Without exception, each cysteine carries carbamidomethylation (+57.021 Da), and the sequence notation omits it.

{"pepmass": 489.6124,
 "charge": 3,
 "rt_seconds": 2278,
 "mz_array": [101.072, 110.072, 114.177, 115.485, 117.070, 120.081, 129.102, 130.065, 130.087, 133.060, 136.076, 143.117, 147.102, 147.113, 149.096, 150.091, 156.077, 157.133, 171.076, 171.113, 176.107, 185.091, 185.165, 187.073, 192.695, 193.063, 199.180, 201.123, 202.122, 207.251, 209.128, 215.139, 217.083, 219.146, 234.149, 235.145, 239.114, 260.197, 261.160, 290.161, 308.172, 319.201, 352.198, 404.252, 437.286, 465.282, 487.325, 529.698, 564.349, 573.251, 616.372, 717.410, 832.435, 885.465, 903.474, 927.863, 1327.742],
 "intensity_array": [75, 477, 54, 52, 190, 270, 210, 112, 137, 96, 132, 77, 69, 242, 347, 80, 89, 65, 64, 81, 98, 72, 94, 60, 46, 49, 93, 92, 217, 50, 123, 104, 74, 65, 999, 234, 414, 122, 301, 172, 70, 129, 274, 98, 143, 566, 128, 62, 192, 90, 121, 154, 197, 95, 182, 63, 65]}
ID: HTLIVADTENLLK
Est. probability: 0.99
PTMs: none
Precursor mass error: +0.9 ppm
Taxon: Homo sapiens
Measured neutral mass: 1465.815 Da
Ions assigned: 147.11 = y1, 260.20 = y2, 487.33 = y4, 616.37 = y5, 717.41 = y6, 832.44 = y7, 903.47 = y8, 239.11 = b2, 352.20 = b3, 465.28 = b4, 564.35 = b5, 129.10 = y1-H2O, 130.09 = y1-NH3, 885.47 = y8-H2O, 437.29 = a4, 110.07 = H immonium

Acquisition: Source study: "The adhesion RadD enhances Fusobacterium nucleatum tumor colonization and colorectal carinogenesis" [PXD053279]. The biological material was derived from Homo sapiens. Experimental condition: strain: HCT116 (prey membrane proteins); material: streptavidin pull-down eluate; genotype: wild type F. nucleatum bait; treatment: bait: biotinylated F. nucleatum membrane proteins. Protease: trypsin. MS/MS on Q Exactive HF, fragmentation by HCD.